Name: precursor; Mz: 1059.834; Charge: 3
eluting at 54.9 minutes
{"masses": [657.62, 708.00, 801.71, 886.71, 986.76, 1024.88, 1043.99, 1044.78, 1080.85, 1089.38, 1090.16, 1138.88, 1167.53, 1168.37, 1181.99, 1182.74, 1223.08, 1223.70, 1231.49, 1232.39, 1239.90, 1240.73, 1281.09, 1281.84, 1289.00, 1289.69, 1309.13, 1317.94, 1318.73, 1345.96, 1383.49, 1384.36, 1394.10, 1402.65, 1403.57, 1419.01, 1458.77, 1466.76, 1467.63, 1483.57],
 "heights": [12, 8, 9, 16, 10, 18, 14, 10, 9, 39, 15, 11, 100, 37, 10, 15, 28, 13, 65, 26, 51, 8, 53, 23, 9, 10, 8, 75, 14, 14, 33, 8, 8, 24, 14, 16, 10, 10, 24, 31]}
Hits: {"VLEAMGVDYIDESEVLTPADEEFHLNKN": "firm, 99%"}
PTMs: none | Theoretical neutral mass: 3176.4860 Da | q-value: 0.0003 | Protein's organism: Bacillus subtilis | Neutral mass: 3176.480 Da | Residues whose order the peaks leave open: V1-L2, Y9-I10, E12-L16, T17-E21, E22-H24, N26-N28
Peaks accounted for: 708.00 y12²⁺; 986.76 y17²⁺; 1043.99 y18²⁺; 1181.99 y20²⁺; 1239.90 y21²⁺; 1289.00 y22²⁺; 1317.94 y23²⁺; 1383.49 y24²⁺; 1419.01 y25²⁺; 1483.57 y26²⁺; 1138.88 b21²⁺; 1345.96 b24²⁺; 1402.65 b25²⁺

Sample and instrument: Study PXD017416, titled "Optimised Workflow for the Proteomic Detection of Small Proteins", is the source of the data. The sample was prepared from Bacillus subtilis subsp. subtilis str. 168. Experimental condition: strain: 168 trp+; material: cells (intracellular proteins); extract: Arg-C digest; method: LTQ Orbitrap Elite, CID. MS2 fragmentation method: CID. Fragments were measured at unit resolution, so match them within 0.5 m/z.